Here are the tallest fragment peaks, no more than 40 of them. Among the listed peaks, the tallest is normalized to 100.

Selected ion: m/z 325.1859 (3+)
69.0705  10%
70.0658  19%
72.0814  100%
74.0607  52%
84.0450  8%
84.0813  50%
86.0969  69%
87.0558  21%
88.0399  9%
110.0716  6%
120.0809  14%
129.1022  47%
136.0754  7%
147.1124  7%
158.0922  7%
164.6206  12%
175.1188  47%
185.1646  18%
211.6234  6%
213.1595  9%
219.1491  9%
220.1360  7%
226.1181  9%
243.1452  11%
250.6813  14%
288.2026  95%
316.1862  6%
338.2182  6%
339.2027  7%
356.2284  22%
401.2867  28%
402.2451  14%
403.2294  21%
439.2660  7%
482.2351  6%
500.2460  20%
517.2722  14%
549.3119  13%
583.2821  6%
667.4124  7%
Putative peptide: KNITNDIR
Assignment confidence: very high, 99%
Elemental formula: C40H72N14O14; Precursor mass error: +0.6 ppm; Bonds covered: 6 of 7; Taxon: Homo sapiens; Stretches of unproven order: K1-N2
Identified fragments:
74.0607	Imm-T
84.0813	Imm-K-NH3
86.0969	Imm-L/I
87.0558	Imm-N
88.0399	Imm-D
158.0922	y1-NH3
175.1188	y1
220.1360	b4-H2O²⁺
226.1181	b2-NH3
243.1452	b2
288.2026	y2
338.2182	b3-H2O
339.2027	b3-NH3
356.2284	b3
403.2294	y3
439.2660	b4-H2O
500.2460	y4-NH3
517.2722	y4

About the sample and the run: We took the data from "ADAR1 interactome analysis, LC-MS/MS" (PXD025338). The sample was obtained from Homo sapiens. Recorded for this sample: strain: HEK-293T; material: cells. The enzyme used for digestion was trypsin. Acquisition details: instrument Q Exactive, fragmentation HCD.